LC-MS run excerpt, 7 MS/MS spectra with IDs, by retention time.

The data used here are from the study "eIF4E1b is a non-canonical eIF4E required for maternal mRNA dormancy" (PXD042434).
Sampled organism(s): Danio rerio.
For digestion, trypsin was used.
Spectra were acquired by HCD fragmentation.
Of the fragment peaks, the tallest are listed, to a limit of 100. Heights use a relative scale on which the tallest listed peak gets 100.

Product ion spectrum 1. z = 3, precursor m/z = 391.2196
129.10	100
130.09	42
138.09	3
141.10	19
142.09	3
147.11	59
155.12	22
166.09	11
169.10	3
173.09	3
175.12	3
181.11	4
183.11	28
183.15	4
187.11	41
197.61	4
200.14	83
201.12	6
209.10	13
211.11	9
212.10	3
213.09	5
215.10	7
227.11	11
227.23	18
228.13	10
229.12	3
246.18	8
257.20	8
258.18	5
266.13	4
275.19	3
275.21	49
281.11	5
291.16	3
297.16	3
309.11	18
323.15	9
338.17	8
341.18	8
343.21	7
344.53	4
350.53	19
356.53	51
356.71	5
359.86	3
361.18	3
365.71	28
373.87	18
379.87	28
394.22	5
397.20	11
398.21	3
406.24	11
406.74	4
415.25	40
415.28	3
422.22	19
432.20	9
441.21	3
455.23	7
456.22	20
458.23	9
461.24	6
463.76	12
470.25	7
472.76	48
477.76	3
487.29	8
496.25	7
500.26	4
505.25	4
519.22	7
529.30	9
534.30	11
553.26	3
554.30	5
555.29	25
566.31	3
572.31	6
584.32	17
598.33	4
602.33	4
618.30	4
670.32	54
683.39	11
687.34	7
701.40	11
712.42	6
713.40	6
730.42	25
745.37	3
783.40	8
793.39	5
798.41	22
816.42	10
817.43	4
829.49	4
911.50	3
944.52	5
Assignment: NLDVSRPDKK
Probability: 99%
Molecular formula: C49H86N16O17 | Backbone bonds with an ion: 7 of 9 | Protein's organism: Danio rerio | Residues the ladder does not order: S5-R6, P7-D8
Matched peaks: y1-H2O+ 129.10, y1-NH3+ 130.09, y1+ 147.11, y3-NH3++ 187.11, a2+ 200.14, b2-NH3+ 211.11, b2+ 228.13, y2-H2O+ 257.20, y2-NH3+ 258.18, y2+ 275.21, int(PDK) 341.18, int(VSR) 343.21, y6-H2O++ 356.71, y6++ 365.71, y7-H2O++ 406.24, y7-NH3++ 406.74, y7++ 415.25, int(SRPD) 456.22, y8-H2O++ 463.76, y8++ 472.76, y4+ 487.29, y9++ 529.30, y6-H2O+ 712.42, y6-NH3+ 713.40, y6+ 730.42, y7+ 829.49, y8+ 944.52

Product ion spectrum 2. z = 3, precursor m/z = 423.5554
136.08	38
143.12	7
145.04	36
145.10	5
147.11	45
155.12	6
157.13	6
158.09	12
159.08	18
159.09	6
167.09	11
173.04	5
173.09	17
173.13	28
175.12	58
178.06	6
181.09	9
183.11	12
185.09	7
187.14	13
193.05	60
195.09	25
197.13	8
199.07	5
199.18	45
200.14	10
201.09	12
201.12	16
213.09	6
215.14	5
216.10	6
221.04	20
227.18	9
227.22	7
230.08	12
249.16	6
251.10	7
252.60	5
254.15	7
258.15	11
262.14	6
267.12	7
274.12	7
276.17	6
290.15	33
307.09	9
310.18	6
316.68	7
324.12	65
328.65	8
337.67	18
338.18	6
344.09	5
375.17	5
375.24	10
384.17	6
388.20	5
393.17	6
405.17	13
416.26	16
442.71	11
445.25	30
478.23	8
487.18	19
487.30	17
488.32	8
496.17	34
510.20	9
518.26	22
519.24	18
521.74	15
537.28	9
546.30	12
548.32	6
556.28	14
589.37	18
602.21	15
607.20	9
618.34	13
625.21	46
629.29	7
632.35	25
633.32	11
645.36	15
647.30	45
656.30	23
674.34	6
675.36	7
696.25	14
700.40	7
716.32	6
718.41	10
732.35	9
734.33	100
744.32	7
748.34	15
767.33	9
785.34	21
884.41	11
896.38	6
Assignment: LLSAVEHGEADK
Probability: 99%
Molecular formula: C54H89N15O20 | Backbone bonds with an ion: 9 of 11 | Protein's organism: Danio rerio | Residues the ladder does not order: G8-E9
Matched peaks: y1+ 147.11, y3++ 167.09, a2+ 199.18, b2+ 227.18, y2+ 262.14, y6++ 328.65, y7-H2O++ 384.17, y7++ 393.17, y8++ 442.71, y9++ 478.23, y5+ 519.24, y10++ 521.74, y6+ 656.30, y7-H2O+ 767.33, y7+ 785.34, y8+ 884.41

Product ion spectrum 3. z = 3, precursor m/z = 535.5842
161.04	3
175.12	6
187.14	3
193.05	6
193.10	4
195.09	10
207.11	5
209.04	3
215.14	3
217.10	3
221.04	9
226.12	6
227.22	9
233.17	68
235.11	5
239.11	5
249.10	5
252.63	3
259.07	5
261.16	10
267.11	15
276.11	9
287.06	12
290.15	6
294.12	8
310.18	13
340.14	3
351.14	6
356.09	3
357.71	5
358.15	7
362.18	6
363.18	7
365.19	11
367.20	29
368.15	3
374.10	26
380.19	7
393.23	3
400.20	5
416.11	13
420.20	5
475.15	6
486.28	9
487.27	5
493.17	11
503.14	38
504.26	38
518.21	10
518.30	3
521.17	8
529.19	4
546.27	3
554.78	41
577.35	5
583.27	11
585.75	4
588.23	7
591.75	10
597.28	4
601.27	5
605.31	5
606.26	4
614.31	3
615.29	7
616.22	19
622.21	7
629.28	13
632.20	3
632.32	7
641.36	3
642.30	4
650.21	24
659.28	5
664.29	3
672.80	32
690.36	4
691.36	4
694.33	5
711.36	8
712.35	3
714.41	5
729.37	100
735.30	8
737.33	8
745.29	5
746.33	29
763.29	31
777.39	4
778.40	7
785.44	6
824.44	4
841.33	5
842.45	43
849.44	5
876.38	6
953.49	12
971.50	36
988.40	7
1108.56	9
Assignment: LFSC[+45.9877]HELPQHGYK
Probability: 90%
Protein's organism: Danio rerio
Matched peaks: int(HG) 195.09, int(FS-CO) 207.11, int(FS-H2O) 217.10, int(PQ) 226.12, a2+ 233.17, int(FS) 235.11, int(HE-CO) 239.11, int(HE-H2O) 249.10, y4++ 252.63, int(C[+45.9877]H-CO) 259.07, b2+ 261.16, int(HE) 267.11, int(C[+45.9877]H) 287.06, y2+ 310.18, int(SC[+45.9877]H-H2O) 356.09, int(HGY) 358.15, int(HEL-H2O) 362.18, int(PQH) 363.18, y6++ 365.19, y3+ 367.20, int(SC[+45.9877]H) 374.10, int(HEL) 380.19, int(C[+45.9877]HE) 416.11, int(PQHG) 420.20, int(SC[+45.9877]HE) 503.14, y4+ 504.26, int(FSC[+45.9877]H) 521.17, int(C[+45.9877]HEL) 529.19, y9-NH3++ 546.27, y9++ 554.78, int(PQHGY) 583.27, y5-NH3+ 615.29, y10++ 629.28, y5+ 632.32, y11++ 672.80, y6+ 729.37, a6+ 735.30, y12-H2O++ 737.33, b6-H2O+ 745.29, y12++ 746.33, b6+ 763.29, y7+ 842.45, b7+ 876.38, y8-H2O+ 953.49, y8+ 971.50, y9+ 1108.56

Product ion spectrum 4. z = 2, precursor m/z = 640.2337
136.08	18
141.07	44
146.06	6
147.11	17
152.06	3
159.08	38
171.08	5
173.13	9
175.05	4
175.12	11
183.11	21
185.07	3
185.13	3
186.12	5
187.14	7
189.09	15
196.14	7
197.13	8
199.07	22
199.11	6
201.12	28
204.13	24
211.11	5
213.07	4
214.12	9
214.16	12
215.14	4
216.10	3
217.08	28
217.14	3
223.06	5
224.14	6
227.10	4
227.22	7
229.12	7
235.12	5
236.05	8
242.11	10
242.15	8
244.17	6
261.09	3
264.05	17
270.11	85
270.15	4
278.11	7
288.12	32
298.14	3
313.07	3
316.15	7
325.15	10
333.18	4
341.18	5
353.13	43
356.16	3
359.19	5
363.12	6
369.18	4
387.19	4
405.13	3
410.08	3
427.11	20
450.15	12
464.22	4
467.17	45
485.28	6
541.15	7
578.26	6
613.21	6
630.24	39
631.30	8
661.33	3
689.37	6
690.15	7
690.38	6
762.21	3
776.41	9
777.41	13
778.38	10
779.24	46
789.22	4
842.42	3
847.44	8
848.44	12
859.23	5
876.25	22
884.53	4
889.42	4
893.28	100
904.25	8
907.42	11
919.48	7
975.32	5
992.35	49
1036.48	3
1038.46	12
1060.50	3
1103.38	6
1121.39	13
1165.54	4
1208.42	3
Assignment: ASEVNC[+45.9877]YNC[+45.9877]GK
Probability: 90%
Protein's organism: Danio rerio
Matched peaks: imm Y 136.08, b2-H2O+ 141.07, y1+ 147.11, b2+ 159.08, y2-H2O+ 186.12, int(SE-CO) 189.09, int(SE-H2O) 199.07, int(EV-CO) 201.12, y2+ 204.13, int(EV-H2O) 211.11, int(VN) 214.12, int(SE) 217.08, int(EV) 229.12, int(NC[+45.9877]-CO) 236.05, int(NC[+45.9877]) 264.05, b3-H2O+ 270.11, int(YN) 278.11, b3+ 288.12, int(SEV-H2O) 298.14, int(C[+45.9877]Y) 313.07, int(SEV) 316.15, y3+ 353.13, a4+ 359.19, int(VNC[+45.9877]) 363.12, b4-H2O+ 369.18, b4+ 387.19, int(NC[+45.9877]Y) 427.11, y4-NH3+ 450.15, y4+ 467.17, int(NC[+45.9877]YN) 541.15, y5-NH3+ 613.21, y5+ 630.24, y6-NH3+ 762.21, y6+ 779.24, y7-NH3+ 876.25, y7+ 893.28, y8-NH3+ 975.32, y8+ 992.35, y9-H2O+ 1103.38, y9+ 1121.39, y10+ 1208.42

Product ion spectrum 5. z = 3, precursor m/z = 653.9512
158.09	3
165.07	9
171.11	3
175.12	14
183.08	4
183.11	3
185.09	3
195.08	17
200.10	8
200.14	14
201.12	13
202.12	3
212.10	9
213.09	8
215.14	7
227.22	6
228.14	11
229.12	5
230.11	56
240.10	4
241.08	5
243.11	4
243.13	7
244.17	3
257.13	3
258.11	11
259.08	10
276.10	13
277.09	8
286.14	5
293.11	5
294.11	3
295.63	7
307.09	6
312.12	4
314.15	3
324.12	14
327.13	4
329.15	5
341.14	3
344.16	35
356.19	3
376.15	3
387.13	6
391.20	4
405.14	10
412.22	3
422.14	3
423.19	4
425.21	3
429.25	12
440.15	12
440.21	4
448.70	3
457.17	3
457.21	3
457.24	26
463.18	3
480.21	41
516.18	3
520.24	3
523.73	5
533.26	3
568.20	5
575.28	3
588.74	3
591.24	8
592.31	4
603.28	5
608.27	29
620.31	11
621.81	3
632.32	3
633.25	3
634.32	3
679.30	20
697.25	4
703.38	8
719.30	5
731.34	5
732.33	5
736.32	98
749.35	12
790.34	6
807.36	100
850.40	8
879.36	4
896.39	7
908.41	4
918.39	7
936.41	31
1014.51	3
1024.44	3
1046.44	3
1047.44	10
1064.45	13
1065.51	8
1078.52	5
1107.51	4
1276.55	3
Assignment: TQNIYEM[+15.9949]QEAGAQGVC[+45.9877]R
Probability: 90%
Matched peaks: y1-NH3+ 158.09, y1+ 175.12, int(AQ) 200.10, int(NI-CO) 200.14, a2+ 202.12, b2-H2O+ 212.10, b2-NH3+ 213.09, int(NI) 228.14, b2+ 230.11, int(QE-H2O) 240.10, int(QN) 243.11, int(GAQ) 257.13, int(QE) 258.11, int(EM[+15.9949]-H2O) 259.08, int(M[+15.9949]Q) 276.10, int(EM[+15.9949]) 277.09, int(YE) 293.11, y2-NH3+ 307.09, int(GAQG) 314.15, y2+ 324.12, b3-NH3+ 327.13, int(QEA) 329.15, b3+ 344.16, int(QNI) 356.19, int(EM[+15.9949]Q-H2O) 387.13, int(NIY) 391.20, int(EM[+15.9949]Q) 405.14, int(YEM[+15.9949]-H2O) 422.14, y3+ 423.19, a4+ 429.25, int(YEM[+15.9949]) 440.15, b4-NH3+ 440.21, b4+ 457.24, y4-NH3+ 463.18, y4+ 480.21, int(NIYE) 520.24, y10-H2O++ 523.73, y5-NH3+ 591.24, a5+ 592.31, b5-NH3+ 603.28, y5+ 608.27, b5+ 620.31, y6+ 679.30, y7-NH3+ 719.30, b6-H2O+ 731.34, b6-NH3+ 732.33, y7+ 736.32, b6+ 749.35, y8-NH3+ 790.34, y8+ 807.36, b7-NH3+ 879.36, b7+ 896.39, y9-H2O+ 918.39, y9+ 936.41, b8+ 1024.44, y10-NH3+ 1047.44, y12-CH4SO+ 1276.55

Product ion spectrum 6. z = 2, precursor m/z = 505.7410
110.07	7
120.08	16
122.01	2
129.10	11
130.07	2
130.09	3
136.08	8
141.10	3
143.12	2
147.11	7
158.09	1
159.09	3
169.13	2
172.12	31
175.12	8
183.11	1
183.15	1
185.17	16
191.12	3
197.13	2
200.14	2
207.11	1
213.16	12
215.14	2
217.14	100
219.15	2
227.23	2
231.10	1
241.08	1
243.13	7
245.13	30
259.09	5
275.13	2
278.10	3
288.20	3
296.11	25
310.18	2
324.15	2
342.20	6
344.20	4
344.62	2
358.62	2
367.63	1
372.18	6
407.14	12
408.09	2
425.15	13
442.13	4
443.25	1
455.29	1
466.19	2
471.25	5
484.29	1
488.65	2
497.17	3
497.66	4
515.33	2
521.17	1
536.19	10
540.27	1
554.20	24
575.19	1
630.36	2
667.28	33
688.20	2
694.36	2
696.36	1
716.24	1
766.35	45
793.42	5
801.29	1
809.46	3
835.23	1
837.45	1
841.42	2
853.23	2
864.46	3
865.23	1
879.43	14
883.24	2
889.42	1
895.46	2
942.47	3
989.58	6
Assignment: MLVIEEC[+45.9877]K
Probability: 90%
Protein's organism: Danio rerio
Matched peaks: y1-H2O+ 129.10, y1-NH3+ 130.09, y1+ 147.11, int(LV-CO) 185.17, int(LV) 213.16, int(IE-CO) 215.14, a2+ 217.14, int(EE-CO) 231.10, int(EE-H2O) 241.08, int(IE) 243.13, b2+ 245.13, int(EE) 259.09, y2-H2O+ 278.10, y2+ 296.11, int(VIE) 342.20, b3+ 344.20, int(IEE) 372.18, y3-H2O+ 407.14, int(EEC[+45.9877]) 408.09, y3+ 425.15, int(LVIE) 455.29, int(VIEE) 471.25, int(IEEC[+45.9877]) 521.17, y4-H2O+ 536.19, y4+ 554.20, y5+ 667.28, y6+ 766.35, y7+ 879.43
Probable co-eluting peptide: FAYDNLIR (2+, m/z 506.27): y1+ 175.12, y2+ 288.20, y4+ 515.33, y5+ 630.36, y6+ 793.42, y7+ 864.46

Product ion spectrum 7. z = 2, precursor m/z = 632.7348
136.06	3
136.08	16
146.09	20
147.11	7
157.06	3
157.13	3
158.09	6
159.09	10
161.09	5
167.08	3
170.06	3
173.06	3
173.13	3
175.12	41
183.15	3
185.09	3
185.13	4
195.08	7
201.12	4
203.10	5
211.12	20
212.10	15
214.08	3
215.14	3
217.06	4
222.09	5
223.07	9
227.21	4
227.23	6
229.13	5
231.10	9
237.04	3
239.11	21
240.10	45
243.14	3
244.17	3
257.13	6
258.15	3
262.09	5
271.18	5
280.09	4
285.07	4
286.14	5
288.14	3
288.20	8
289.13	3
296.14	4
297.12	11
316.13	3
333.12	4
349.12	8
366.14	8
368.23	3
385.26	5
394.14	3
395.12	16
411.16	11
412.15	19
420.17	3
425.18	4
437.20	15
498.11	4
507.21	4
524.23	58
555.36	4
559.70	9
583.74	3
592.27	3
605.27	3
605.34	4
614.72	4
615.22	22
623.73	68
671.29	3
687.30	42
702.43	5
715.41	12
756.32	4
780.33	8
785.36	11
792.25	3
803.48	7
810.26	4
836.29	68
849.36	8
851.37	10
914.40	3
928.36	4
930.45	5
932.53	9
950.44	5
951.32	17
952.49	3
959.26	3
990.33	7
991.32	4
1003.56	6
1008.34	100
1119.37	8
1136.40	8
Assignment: QQGDC[+45.9877]YSC[+45.9877]LR
Probability: 90%
Protein's organism: Danio rerio
Matched peaks: imm Y 136.08, y1-NH3+ 158.09, int(GD) 173.06, y1+ 175.12, a2+ 229.13, int(SC[+45.9877]) 237.04, b2-H2O+ 239.11, b2-NH3+ 240.10, b2+ 257.13, y2-NH3+ 271.18, y2+ 288.20, b3-H2O+ 296.14, b3-NH3+ 297.12, b4-H2O+ 411.16, b4-NH3+ 412.15, y3-NH3+ 420.17, y3+ 437.20, y4-NH3+ 507.21, y4+ 524.23, y9-H2O++ 559.70, prec-H2O++ 623.73, y5+ 687.30, b7-H2O+ 810.26, y6+ 836.29, y7+ 951.32, b8-H2O+ 959.26, y8-H2O+ 990.33, y8-NH3+ 991.32, y8+ 1008.34, y9-NH3+ 1119.37, y9+ 1136.40